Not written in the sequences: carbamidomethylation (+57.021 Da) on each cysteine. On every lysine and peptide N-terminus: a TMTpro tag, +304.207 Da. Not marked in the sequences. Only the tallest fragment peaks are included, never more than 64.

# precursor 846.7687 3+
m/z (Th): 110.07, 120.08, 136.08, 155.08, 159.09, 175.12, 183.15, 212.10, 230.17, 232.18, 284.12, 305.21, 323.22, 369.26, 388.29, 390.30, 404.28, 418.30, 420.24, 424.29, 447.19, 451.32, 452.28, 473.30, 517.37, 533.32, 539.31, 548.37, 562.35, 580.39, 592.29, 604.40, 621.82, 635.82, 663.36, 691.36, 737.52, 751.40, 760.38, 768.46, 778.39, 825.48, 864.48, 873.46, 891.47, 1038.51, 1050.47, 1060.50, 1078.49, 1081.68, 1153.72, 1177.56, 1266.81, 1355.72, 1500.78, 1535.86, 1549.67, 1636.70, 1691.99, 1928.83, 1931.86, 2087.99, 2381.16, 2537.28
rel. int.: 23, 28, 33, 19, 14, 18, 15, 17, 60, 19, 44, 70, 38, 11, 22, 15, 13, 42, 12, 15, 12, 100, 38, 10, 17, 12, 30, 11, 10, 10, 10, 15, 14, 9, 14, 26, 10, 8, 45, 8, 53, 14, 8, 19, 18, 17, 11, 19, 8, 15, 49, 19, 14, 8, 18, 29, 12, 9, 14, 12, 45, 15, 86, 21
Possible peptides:
- FSPNSSNPIIVSCGWDK + a sodium ion in place of a proton (+21.982 Da) (site open) | possible
Precursor neutral mass: 2537.284 Da
Assigned peaks:
F immonium: 120.08
W immonium: 159.09
tag ion: 305.21
a1: 424.29
y1: 451.32
b1: 452.28
b2: 539.31
b7: 1038.51
y6: 1078.49
y7: 1177.56
y10: 1500.78
b16: 2087.99

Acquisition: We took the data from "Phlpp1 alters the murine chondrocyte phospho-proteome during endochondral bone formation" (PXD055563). Species: Mus musculus. Recorded for this sample: material: chondrocytes; extract: total protein (unenriched); fraction: 01. Proteins were subjected to digestion with trypsin. Tandem mass spectra were obtained on Orbitrap Fusion Lumos.